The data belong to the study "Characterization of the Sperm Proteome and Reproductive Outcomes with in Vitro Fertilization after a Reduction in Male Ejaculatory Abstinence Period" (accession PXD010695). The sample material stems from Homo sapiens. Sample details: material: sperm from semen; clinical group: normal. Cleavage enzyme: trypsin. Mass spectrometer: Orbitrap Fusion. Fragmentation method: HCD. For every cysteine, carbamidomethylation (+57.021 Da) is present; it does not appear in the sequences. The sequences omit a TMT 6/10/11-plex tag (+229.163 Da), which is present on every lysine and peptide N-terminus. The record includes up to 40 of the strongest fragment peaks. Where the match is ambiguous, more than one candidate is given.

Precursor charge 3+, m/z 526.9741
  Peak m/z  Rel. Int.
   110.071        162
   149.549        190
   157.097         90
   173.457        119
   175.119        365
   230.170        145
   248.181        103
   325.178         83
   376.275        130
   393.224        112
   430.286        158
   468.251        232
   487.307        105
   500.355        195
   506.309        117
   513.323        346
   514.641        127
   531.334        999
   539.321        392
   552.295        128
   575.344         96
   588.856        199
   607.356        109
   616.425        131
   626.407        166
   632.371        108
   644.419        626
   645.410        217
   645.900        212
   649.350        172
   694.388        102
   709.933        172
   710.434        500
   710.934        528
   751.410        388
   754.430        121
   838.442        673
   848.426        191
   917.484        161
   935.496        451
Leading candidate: TVTIPSGSTLAFR (high, 99%)
Modified residues: only the fixed ones
Monoisotopic mass: 1577.8980 Da
Mass error: +1.6 ppm
Share of listed intensity explained: 55%
Bonds covered: 10 of 12
Protein match: Gasdermin-D (GSDMD, P57764)
Assigned peaks:
175.119: y1
393.224: y3
506.309: y4
607.356: y5
694.388: y6
751.410: y7
838.442: y8
935.496: y9
468.251: y9++
430.286: b2
531.334: b3
644.419: b4
917.484: y9-H2O
513.323: b3-H2O
626.407: b4-H2O
616.425: a4
230.170: intact tag